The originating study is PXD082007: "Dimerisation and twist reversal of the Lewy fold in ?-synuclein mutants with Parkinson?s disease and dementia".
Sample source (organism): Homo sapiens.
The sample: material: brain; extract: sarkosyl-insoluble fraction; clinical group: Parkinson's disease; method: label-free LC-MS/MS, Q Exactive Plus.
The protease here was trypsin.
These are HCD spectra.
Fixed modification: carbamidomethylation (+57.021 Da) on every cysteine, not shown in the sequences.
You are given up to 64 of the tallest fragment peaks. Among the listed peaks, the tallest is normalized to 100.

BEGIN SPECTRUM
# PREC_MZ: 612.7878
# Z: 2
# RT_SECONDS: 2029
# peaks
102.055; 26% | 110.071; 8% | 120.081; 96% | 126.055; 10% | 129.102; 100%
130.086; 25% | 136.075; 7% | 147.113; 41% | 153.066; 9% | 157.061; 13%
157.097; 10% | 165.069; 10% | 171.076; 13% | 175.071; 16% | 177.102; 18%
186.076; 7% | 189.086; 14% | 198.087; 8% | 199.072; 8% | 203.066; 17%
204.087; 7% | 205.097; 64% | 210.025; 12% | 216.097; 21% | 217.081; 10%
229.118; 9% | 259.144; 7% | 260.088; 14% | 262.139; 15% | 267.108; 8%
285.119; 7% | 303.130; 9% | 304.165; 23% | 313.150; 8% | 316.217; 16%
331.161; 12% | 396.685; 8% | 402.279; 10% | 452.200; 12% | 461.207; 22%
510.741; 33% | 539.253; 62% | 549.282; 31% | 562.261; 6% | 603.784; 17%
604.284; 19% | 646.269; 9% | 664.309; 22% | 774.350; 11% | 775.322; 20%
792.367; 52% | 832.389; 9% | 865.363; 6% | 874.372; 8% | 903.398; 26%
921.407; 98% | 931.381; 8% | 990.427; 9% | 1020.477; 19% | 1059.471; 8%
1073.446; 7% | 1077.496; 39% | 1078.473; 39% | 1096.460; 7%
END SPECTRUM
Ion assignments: {"y(1) +K": 147.113, "y(2) +D": 262.139, "y(4) +RM": 549.282, "y(5) +D": 664.309, "y(6) +Q": 792.367, "y(6)^2+": 396.685, "y(7) +E": 921.407, "y(7)^2+": 461.207, "y(8) +V": 1020.477, "y(8)^2+": 510.741, "y(9) +G": 1077.496, "y(9)^2+": 539.253, "b(2) +FG": 205.097, "b(3) +V": 304.165, "b(7)": 832.389, "b(9) +MD": 1078.473, "y(1)-H2O": 129.102, "y(1)-NH3": 130.086, "y(6)-H2O": 774.350, "y(7)-H2O": 903.398, "y(7)-H2O^2+": 452.200, "a(2)": 177.102, "p-H2O^2+": 603.784, "internal-GV": 157.097, "internal-VE": 229.118, "imm. E": 102.055, "imm. F": 120.081, "p-H2O^2+ M+1": 604.284}
Putative IDs:
1. FGVEQDRMDK | 99%
Mods: none | Precursor error: +0.5 ppm | Source protein: Src substrate cortactin (CTTN, Q14247) | Location: 88-97 | Organism: Homo sapiens | Measured neutral mass: 1223.561 Da | Order not fixed by the main ion series: none